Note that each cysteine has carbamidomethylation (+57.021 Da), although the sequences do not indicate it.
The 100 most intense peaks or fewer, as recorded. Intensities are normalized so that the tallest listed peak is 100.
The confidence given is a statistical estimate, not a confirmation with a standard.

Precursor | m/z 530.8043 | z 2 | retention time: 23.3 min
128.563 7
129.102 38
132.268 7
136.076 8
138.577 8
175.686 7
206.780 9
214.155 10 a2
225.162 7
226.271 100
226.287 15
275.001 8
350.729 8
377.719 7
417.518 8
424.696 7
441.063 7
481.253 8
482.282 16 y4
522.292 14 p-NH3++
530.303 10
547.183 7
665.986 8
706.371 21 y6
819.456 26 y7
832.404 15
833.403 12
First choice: QLISHGHIR
ID confidence: 0.90
Formula: C46H77N17O12
Calculated mass: 1059.5938 Da
Precursor mass error: +0.3 ppm
Intensity explained: 22%
Bonds covered: 3 of 8
Protein: Small ribosomal subunit protein uS4c (rps4, P48270)
Position in protein: 130-138
Neutral mass: 1059.594 Da
Stretches of unproven order: Q1-L2, S4-H5, G6-R9

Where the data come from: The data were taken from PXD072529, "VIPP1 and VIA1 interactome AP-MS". Organisms in this study: Synechocystis sp. PCC 6803 and Chlamydomonas reinhardtii. Experimental condition: extract: co-immunoprecipitation eluate, in-gel trypsin digest. The proteins were cleaved with trypsin. Fragmented using HCD.